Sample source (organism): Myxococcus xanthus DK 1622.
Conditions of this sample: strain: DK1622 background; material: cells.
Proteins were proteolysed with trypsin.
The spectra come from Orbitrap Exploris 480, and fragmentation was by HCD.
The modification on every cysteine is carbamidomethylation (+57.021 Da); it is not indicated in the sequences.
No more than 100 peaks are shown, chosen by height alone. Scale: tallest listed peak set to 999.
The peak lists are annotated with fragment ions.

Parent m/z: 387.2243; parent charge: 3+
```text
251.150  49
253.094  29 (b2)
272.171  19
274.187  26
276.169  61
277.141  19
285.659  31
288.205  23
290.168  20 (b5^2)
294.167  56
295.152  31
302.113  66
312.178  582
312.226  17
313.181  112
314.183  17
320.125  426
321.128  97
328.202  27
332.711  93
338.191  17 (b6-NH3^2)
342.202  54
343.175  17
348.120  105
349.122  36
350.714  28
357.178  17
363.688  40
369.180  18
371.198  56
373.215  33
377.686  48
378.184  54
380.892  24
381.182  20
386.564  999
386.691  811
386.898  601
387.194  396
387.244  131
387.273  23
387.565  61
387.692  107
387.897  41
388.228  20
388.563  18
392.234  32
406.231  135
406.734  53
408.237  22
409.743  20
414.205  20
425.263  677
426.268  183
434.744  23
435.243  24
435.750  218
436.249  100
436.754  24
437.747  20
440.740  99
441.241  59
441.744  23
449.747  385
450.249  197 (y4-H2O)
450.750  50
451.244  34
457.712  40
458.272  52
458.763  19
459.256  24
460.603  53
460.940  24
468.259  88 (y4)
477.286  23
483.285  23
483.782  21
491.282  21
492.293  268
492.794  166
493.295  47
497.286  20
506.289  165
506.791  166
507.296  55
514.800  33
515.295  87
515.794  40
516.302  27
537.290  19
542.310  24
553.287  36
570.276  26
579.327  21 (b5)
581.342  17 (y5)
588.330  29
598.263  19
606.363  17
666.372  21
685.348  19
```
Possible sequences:
  HDKVVIPHSK (90%)
Elemental formula: C52H86N16O14
Calculated monoisotopic mass: 1158.6509 Da
Share of listed intensity explained: 4%
Cleavages seen: 3 of 9
Source protein: Small ribosomal subunit protein uS8 (rpsH, Q1D761)
Residues: 22-31
Observed mass: 1158.651 Da